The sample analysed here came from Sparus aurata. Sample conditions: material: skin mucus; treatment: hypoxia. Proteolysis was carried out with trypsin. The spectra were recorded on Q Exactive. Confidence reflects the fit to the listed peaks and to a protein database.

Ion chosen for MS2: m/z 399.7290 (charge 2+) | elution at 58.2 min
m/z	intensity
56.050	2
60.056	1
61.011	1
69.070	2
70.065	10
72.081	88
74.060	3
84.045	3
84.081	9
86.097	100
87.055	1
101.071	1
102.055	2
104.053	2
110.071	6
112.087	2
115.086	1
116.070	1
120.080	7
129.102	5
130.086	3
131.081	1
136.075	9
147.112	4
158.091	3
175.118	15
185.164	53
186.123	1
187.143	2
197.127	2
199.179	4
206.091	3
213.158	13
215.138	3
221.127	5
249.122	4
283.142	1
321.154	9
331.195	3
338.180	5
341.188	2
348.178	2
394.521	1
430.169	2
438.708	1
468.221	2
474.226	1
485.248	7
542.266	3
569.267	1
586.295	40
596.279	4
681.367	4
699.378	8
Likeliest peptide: VIAENPR (70%)
Neutral mass: 797.443 Da
Fragment matches: Imm-P at 70.065; Imm-V at 72.081; Imm-E-H2O at 84.045; Imm-L/I at 86.097; Imm-N at 87.055; Imm-E at 102.055; Imm-R-NH3 at 112.087; y_1-NH3 at 158.091; y_1 at 175.118; a_2 at 185.164; b_2 at 213.158; y_6-H2O++ at 341.188; y_5-NH3 at 569.267; y_5 at 586.295; y_6-H2O at 681.367; y_6 at 699.378